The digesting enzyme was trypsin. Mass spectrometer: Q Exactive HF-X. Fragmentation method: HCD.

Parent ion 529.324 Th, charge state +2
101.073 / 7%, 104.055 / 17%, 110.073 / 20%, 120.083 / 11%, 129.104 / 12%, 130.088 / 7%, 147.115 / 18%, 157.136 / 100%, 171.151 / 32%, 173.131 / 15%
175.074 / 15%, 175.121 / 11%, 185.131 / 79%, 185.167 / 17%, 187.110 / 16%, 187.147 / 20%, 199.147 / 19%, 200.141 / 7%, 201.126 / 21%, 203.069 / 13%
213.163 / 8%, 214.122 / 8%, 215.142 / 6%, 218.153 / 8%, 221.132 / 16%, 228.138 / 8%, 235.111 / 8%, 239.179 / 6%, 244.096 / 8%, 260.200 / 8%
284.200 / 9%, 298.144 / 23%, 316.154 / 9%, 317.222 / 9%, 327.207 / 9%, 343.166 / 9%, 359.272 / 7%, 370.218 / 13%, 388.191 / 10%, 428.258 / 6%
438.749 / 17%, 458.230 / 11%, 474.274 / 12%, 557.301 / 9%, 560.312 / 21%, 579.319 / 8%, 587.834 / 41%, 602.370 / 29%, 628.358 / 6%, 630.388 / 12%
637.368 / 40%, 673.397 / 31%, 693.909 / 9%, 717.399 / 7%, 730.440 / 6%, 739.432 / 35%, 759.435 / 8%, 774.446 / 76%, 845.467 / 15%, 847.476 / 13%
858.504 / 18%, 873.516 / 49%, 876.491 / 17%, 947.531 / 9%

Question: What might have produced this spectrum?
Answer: ALVTINEVAK
Estimated probability: 99%
Lower-ranked matches: -

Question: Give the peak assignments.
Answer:
* 129.104 = y1-H2O+
* 130.088 = y1-NH3+
* 147.115 = y1+
* 157.136 = a2+
* 185.131 = b2+
* 200.141 = y2-H2O+
* 201.126 = y2-NH3+
* 218.153 = y2+
* 284.200 = b3+
* 317.222 = y3+
* 343.166 = internal NEV
* 428.258 = y4-H2O+
* 458.230 = internal TINE
* 560.312 = y5+
* 673.397 = y6+
* 774.446 = y7+
* 873.516 = y8+
Likely co-fragmented peptide: DSLVNLAHHGASVIR, charge 3, m/z 530.30; its peaks: y1+ 175.121, b2+ 203.069, b3+ 316.154, y6+ 602.370, y7+ 739.432, y8+ 876.491, y9+ 947.531